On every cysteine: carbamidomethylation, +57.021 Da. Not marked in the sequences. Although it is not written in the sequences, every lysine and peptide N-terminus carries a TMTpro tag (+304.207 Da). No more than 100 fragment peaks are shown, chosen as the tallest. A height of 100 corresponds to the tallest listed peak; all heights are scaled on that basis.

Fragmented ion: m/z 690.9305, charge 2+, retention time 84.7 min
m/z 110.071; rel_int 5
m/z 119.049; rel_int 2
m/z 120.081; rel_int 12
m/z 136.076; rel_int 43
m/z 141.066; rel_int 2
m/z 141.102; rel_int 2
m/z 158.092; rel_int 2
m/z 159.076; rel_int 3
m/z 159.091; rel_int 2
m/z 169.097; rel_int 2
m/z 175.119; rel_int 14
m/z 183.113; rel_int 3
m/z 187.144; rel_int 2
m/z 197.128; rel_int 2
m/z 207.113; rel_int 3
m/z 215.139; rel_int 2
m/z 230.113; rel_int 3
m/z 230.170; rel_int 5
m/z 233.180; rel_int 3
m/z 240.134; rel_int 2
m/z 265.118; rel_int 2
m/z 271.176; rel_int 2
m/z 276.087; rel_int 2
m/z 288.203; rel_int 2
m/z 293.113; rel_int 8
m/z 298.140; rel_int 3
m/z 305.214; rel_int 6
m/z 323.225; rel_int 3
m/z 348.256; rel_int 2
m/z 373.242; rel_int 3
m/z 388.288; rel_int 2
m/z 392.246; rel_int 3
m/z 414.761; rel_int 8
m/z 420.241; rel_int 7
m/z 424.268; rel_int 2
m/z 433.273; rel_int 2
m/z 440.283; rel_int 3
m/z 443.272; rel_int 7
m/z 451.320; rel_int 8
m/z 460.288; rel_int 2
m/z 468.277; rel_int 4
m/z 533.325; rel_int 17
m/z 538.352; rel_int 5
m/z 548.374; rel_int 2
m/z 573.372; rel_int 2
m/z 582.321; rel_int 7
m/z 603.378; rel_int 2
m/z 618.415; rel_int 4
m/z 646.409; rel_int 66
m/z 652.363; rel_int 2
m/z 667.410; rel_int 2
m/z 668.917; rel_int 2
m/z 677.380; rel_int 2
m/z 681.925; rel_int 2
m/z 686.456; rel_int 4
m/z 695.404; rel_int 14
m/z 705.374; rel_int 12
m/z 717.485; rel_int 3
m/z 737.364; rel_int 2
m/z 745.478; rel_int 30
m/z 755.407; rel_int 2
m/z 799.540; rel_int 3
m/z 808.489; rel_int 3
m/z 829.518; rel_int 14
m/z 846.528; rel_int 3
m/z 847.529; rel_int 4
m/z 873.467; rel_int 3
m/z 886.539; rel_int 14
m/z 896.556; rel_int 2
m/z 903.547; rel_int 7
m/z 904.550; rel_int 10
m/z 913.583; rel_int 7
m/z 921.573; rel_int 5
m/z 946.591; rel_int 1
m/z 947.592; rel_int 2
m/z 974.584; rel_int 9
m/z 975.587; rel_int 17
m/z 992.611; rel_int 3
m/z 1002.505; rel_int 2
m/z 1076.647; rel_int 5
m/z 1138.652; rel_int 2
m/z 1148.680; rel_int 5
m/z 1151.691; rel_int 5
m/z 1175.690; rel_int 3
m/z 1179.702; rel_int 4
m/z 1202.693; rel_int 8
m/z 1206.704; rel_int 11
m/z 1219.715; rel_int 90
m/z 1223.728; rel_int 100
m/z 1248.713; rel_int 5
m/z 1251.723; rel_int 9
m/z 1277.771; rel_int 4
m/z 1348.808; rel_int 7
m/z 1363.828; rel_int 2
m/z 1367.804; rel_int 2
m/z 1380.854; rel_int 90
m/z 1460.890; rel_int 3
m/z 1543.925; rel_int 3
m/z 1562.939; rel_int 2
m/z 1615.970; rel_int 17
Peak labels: 175.119 y1, 288.203 y2, 460.288 y4, 573.372 y5, 686.456 y6, 799.540 y7, 913.583 y8, 468.277 b1, 582.321 b2, 695.404 b3, 808.489 b4, 921.573 b5, 992.611 b6, 158.092 y1-NH3, 271.176 y2-NH3, 896.556 y8-NH3, 904.550 b5-NH3, 975.587 b6-NH3, 440.283 a1, 667.410 a3, 681.925 parent-H2O^2+, 1380.854 parent, 136.076 imm Y, 305.214 intact tag
What it could be:
  YNILIATLR - secure
Mods: only the fixed ones | Molecular formula: C58[13C]7H110N14[15N]2O16 | Theoretical neutral mass: 1379.8461 Da | Precursor error: +0.2 ppm | Protein: Mucolipin TRP cation channel 1 (Mcoln1, A0A8I6AQ69) | Taxon: Rattus norvegicus | Order taken from the database: none

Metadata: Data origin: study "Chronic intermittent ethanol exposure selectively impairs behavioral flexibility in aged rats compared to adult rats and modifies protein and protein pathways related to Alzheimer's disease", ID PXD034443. The sample is from Rattus norvegicus. Sample conditions: material: hippocampus; time: aged (70 weeks old at start); tmt mix: ethanol gavage and water gavage rats; fraction: 22. Proteins were cut into peptides with trypsin. The experiment used Q Exactive HF as its mass spectrometer.